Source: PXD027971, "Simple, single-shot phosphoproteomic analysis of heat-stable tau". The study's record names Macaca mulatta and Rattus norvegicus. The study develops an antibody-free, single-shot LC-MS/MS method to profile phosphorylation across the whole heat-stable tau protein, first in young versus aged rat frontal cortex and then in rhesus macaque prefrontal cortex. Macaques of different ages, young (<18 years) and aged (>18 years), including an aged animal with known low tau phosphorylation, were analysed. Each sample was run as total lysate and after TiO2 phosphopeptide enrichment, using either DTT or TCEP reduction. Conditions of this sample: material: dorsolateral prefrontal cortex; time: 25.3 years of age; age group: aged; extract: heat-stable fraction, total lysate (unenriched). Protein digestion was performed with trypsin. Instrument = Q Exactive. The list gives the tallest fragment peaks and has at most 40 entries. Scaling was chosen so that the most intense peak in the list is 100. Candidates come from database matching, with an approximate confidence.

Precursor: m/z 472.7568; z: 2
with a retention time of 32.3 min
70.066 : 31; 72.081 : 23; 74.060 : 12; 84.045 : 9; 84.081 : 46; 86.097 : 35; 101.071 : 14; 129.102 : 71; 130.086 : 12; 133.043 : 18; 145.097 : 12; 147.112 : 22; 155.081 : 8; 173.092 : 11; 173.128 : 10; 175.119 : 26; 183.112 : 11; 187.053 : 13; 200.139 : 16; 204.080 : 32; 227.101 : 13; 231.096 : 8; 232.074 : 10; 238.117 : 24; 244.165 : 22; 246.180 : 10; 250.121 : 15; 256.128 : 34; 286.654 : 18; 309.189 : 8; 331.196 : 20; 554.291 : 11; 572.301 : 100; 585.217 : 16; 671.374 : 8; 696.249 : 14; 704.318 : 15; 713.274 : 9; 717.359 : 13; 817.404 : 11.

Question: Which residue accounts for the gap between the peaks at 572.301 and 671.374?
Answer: Spacing 99.073 -> valine (V), residue mass 99.068.

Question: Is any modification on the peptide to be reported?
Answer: Nope.

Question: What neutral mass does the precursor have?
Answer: Mass (neutral) 943.499 Da, computed as (m/z − 1.00728) × 2.

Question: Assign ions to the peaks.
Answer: 572.301 = y6; 129.102 = y1-H2O; 84.081 = imm(K-NH3); 256.128 = b3-H2O; 70.066 = imm(P); 72.081 = imm(V); 147.112 = y1; 331.196 = y3; 286.654 = y6²⁺; 145.097 = a2; 74.060 = imm(T); 130.086 = y1-NH3; 554.291 = y6-H2O; 173.092 = b2; 155.081 = b2-H2O; 671.374 = y7

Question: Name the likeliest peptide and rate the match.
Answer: ATTVPGSPSK, probability 99%

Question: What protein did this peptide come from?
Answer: Ankyrin 2 (ANK2, F7H4E8, Macaca mulatta), residues 3783 to 3792 (shared; other genes: 1).

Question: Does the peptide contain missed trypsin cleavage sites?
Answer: None.

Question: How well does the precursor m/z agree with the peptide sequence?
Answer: Error in ppm: +1.7 (calculated m/z 472.7560).

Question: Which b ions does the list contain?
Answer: b2.